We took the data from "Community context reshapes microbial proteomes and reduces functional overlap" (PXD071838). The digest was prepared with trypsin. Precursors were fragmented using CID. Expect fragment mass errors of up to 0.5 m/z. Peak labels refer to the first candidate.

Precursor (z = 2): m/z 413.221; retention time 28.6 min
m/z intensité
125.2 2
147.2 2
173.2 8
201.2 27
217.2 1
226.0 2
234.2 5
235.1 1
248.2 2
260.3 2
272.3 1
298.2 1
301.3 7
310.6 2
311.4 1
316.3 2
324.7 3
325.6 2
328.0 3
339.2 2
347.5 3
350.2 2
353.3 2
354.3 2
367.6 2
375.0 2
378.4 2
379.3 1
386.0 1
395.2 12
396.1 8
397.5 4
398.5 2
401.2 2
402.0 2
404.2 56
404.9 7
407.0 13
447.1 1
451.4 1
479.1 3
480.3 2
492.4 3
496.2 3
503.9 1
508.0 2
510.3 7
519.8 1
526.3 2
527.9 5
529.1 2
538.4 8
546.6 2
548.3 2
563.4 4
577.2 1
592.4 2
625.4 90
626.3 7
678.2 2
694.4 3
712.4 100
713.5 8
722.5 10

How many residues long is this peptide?
7 residues.

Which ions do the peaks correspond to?
712.4 (y6), 625.4 (y5), 404.2 (p-H2O^2), 201.2 (b2), 713.5 (y6 M+1), 173.2 (a2), 626.3 (y5 M+1), 510.3 (y4), 234.2 (y2), 694.4 (y6-H2O), 592.4 (b5)

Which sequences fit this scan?
ISDYISK
Assignment confidence: 99%
Other contenders: none close

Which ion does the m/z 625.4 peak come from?
The peak at m/z 625.4 is the ion y5, which here means the last 5 residues (DYISK), charge 1+.

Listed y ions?
y2, y4, y5 and y6.

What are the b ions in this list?
b2 and b5.